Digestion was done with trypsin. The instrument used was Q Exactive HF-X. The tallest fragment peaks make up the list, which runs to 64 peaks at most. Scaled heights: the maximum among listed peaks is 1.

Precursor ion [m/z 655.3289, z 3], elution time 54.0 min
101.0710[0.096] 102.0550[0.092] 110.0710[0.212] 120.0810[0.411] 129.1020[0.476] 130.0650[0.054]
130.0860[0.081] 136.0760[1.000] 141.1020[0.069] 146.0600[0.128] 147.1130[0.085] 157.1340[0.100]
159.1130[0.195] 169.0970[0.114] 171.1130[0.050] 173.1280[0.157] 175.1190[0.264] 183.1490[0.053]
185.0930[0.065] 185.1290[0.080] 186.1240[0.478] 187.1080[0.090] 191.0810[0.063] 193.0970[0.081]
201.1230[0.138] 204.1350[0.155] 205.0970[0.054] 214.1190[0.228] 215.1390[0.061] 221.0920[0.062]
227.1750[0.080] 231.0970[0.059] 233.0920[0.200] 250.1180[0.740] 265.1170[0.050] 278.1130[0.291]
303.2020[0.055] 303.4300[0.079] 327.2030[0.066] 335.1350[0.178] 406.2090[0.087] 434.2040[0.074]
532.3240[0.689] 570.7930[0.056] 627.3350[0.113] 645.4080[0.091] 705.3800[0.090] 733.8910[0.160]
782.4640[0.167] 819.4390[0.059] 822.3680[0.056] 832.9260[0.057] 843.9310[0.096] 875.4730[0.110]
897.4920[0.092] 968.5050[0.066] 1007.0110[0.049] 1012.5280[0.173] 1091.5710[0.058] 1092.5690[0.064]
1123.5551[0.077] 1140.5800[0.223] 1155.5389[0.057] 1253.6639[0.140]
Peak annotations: imm(Q) (101.07), imm(H) (110.07), imm(F) (120.08), imm(Y) (136.08), y1 (175.12), int YG-28 (193.10), int GGV (214.12), int YG (221.09), a2 (250.12), b2 (278.11), int GGVI (327.20), b3 (335.14), y4 (532.32), y9^2 (570.79), y10^2 (627.34), y5 (645.41), y12^2 (705.38), y13^2 (733.89), y6 (782.46), y15^2 (843.93), y7 (897.49), y8 (1012.53), y9-17 (1123.56), y9 (1140.58), y10 (1253.66)
Best match: NYGYGGVIQDDHIPFLR
How sure: 99%
Alternatives: none
Monoisotopic mass: 1962.9588 Da | Share of listed intensity explained: 59% | Bond coverage: 12 of 16 | Neutral mass: 1962.965 Da